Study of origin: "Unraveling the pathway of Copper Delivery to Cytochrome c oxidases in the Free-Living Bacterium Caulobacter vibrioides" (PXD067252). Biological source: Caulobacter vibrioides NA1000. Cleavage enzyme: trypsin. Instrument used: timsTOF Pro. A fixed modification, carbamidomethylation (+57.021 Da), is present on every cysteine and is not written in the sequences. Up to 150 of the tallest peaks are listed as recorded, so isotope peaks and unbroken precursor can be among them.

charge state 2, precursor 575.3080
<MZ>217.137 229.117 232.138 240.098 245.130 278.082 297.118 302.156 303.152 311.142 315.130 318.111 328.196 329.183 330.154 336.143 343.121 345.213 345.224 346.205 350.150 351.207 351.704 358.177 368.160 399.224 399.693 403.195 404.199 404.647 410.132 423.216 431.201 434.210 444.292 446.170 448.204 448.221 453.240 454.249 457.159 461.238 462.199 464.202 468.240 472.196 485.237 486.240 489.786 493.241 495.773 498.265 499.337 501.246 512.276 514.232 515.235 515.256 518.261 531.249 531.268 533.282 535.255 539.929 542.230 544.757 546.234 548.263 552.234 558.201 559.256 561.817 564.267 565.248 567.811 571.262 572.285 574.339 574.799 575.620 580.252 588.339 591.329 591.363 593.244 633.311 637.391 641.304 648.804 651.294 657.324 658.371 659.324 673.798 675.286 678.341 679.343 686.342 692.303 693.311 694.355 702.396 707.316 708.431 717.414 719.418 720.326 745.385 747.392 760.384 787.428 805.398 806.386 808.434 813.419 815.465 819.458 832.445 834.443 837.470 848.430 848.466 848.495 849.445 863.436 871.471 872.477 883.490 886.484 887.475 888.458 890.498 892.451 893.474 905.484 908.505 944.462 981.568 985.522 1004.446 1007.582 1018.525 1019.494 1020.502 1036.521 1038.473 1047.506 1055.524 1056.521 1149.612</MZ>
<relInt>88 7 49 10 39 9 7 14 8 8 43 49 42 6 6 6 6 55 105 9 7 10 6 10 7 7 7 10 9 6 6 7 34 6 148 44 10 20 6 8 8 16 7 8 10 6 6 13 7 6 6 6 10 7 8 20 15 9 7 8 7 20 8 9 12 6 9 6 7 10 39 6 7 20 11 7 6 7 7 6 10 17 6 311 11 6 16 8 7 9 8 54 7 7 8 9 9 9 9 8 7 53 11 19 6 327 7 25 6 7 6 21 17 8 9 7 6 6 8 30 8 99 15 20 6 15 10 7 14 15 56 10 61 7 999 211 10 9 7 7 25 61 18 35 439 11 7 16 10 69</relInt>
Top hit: IMGEQFVLGR (confident, 99%)
PTMs: none; Elemental formula: C51H84N14O14S; Mass error: +0.2 ppm; Matched intensity: 68%; Bonds covered: 8 of 9; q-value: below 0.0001; From protein: Bifunctional protein PutA (putA, A0A0H3C5Q1); Location: 165-174; Organism: Caulobacter vibrioides; Observed mass: 1148.601 Da; Stretches of unproven order: G9-R10
Marked peaks: 217.137 = a2; 232.138 = y2; 245.130 = b2; 297.118 = internal GEQ-18; 302.156 = b3; 315.130 = internal GEQ; 318.111 = internal MGE; 328.196 = y3-17; 345.224 = y3; 431.201 = b4; 444.292 = y4; 446.170 = internal MGEQ; 453.240 = y8^2+; 462.199 = internal GEQF; 542.230 = b5-17; 559.256 = b5; 591.363 = y5; 702.396 = y6-17; 719.418 = y6; 805.398 = b7; 848.466 = y7; 887.475 = y8-18; 888.458 = y8-17; 905.484 = y8; 1018.525 = y9-18; 1019.494 = y9-17; 1036.521 = y9; 1149.612 = parent